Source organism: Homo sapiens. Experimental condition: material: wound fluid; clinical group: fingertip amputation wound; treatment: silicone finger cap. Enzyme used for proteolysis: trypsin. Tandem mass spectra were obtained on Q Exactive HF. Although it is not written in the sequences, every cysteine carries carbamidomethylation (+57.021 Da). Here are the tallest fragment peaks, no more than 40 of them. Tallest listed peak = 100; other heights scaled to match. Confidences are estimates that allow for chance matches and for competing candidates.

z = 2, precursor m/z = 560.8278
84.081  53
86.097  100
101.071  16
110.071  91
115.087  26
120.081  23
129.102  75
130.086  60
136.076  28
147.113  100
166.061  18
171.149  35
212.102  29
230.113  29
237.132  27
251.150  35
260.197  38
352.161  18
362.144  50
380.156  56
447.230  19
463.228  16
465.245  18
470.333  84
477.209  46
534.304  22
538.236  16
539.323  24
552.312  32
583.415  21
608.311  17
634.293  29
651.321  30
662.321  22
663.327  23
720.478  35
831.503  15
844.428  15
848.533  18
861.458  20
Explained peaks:
  147.113 y1 +K
  260.197 y2 +I
  470.333 y4 +PL
  583.415 y5 +L
  720.478 y6 +H
  848.533 y7 +Q
  538.236 b4
  651.321 b5 +L
  861.458 b7 +PL
  129.102 y1-H2O
  130.086 y1-NH3
  831.503 y7-NH3
  634.293 b5-NH3
  844.428 b7-NH3
  552.312 precursor-NH3 2+
  251.150 internal-HL
  84.081 immonium K-NH3
  86.097 immonium L/I
  101.071 immonium Q
  110.071 immonium H
Suggested sequence: DR[+0.9840]QHLPLIK
Est. probability: 85%
PTMs: citrullination on R2; Chemical formula: C50H85N15O14; Precursor mass error: +0.9 ppm; Intensity explained: 62%; Bonds covered: 6 of 8; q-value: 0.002; Species: Homo sapiens